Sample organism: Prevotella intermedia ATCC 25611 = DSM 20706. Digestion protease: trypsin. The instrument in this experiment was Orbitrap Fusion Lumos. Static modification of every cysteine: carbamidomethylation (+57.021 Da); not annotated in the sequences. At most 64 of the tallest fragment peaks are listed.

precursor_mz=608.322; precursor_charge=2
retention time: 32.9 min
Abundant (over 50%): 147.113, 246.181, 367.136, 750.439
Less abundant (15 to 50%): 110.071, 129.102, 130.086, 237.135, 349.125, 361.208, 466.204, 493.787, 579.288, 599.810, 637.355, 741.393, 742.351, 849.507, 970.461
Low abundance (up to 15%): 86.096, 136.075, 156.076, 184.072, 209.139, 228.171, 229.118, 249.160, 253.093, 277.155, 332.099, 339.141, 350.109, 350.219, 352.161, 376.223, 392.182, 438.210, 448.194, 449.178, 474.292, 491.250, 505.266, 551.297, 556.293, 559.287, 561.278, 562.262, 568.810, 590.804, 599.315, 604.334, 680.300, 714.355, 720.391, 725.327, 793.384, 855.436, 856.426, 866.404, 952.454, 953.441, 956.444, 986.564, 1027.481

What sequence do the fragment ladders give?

The precursor appears at m/z 608.322 with charge 2+; its neutral mass is 1214.629 Da.

Stepping through the y ions from the C-terminus, beginning from water plus a proton (19.018):
y1 147.113: +128.095 = K
y2 246.181: +99.068 = V
y3 361.208: +115.027 = D
y4 474.292: +113.084 = L/I
y5 637.355: +163.063 = Y
y6 750.439: +113.084 = L/I
y7 849.507: +99.068 = V
y8 986.564: +137.057 = H
Delta (MH+ - last y): 229.07 = a gap that fits D + N (order open)

Take a proton (1.007) as the start and read the b series from the N-terminus:
b ion 367.136: +366.129 = a stretch of undetermined residues
b ion 466.204: +99.068 = V
b ion 579.288: +113.084 = L/I
b ion 742.351: +163.063 = Y
b ion 855.436: +113.085 = L/I
b ion 970.461: +115.025 = D
Remaining mass between the last b ion and MH+ - H2O: 227.17 = a gap that fits K + V (order open)

That gives [gap 229.07]HVLYLDVK; these steps do not settle the rest. Any L could be I.

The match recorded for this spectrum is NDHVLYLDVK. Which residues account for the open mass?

The gap of 229.07 is ND, calculated 229.070.
The whole peptide comes to 1214.630 Da, against 1214.629 measured.

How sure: 99%
Fragment assignments:
147.113 → y1
246.181 → y2
361.208 → y3
474.292 → y4
637.355 → y5
750.439 → y6
849.507 → y7
986.564 → y8
493.787 → y8²⁺
551.297 → y9²⁺
367.136 → b3
466.204 → b4
579.288 → b5
742.351 → b6
855.436 → b7
970.461 → b8
129.102 → y1-H2O
130.086 → y1-NH3
228.171 → y2-H2O
349.125 → b3-H2O
350.109 → b3-NH3
448.194 → b4-H2O
449.178 → b4-NH3
561.278 → b5-H2O
562.262 → b5-NH3
725.327 → b6-NH3
952.454 → b8-H2O
953.441 → b8-NH3
339.141 → a3
438.210 → a4
714.355 → a6
599.315 → prec-H2O²⁺
599.810 → prec-NH3²⁺
209.139 → internal HV-CO
229.118 → internal LD
237.135 → internal HV
249.160 → internal LY-CO
253.093 → internal DH
277.155 → internal LY
350.219 → internal HVL
352.161 → internal DHV
376.223 → internal VLY
392.182 → internal YLD
491.250 → internal YLDV
505.266 → internal LYLD
86.096 → imm(L/I)
110.071 → imm(H)
136.075 → imm(Y)